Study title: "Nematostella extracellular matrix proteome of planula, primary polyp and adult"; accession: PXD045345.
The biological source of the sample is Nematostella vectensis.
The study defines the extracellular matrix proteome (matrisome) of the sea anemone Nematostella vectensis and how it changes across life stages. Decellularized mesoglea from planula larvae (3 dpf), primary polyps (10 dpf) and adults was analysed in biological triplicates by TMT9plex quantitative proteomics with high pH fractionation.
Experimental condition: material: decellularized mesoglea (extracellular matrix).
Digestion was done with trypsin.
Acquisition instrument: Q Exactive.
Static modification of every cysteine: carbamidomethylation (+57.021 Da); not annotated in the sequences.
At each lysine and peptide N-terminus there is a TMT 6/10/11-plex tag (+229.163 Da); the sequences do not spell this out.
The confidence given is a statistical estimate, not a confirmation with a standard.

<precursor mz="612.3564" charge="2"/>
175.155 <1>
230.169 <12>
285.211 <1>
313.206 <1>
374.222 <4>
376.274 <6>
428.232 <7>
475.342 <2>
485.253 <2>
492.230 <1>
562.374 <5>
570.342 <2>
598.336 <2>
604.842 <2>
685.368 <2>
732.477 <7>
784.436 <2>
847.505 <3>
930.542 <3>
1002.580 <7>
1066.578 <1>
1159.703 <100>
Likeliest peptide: M[Oxidation]DGISVK (90%)
Mods: oxidation on M1
Precursor error: -1.2 ppm
Cleavages seen: 5 of 6
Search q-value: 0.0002
Species: Nematostella vectensis
Fragment ions: 230.169 cleaved tag, 376.274 y1, 428.232 b2-CH4SO, 475.342 y2, 485.253 b3-CH4SO, 492.230 b2, 562.374 y3, 598.336 b4-CH4SO, 685.368 b5-CH4SO, 732.477 y5, 784.436 b6-CH4SO, 847.505 y6